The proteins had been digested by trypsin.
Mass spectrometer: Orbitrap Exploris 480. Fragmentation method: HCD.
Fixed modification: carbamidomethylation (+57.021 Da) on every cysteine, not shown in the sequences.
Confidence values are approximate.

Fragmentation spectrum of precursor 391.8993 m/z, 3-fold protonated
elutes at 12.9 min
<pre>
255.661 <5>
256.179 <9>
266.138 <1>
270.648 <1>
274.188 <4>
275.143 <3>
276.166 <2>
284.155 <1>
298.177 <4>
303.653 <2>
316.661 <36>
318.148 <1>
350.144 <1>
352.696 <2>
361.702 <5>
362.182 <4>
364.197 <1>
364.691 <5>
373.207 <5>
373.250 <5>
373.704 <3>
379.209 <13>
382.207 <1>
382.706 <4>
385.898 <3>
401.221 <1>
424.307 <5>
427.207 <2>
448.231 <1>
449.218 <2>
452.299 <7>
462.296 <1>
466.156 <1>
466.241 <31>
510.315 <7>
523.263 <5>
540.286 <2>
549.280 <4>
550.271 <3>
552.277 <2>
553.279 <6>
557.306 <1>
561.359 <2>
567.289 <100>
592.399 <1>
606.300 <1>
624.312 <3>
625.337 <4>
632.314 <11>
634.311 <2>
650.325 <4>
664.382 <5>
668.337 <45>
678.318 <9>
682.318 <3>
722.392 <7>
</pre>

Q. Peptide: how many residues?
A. Residue count: 10.

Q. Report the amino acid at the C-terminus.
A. Arginine, written R.

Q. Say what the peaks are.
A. 274.19 y2; 373.25 y3; 510.32 y4; 255.66 y4^2; 625.34 y5; 722.39 y6; 361.70 y6^2; 256.18 b2; 452.30 b4; 664.38 b6; 401.22 b7^2; 352.70 y6-H2O^2; 424.31 a4; 385.90 parent-H2O^3

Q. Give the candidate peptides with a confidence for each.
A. RVPVPDHVVR
Reliability: 99%

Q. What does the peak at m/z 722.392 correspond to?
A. At m/z 722.392 the ion is y6, which denotes the last 6 residues (PDHVVR), charge 1+.

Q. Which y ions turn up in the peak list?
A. y2, y3, y4, y5 and y6.

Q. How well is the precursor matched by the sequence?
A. Expected m/z 391.8999; deviation -1.5 ppm.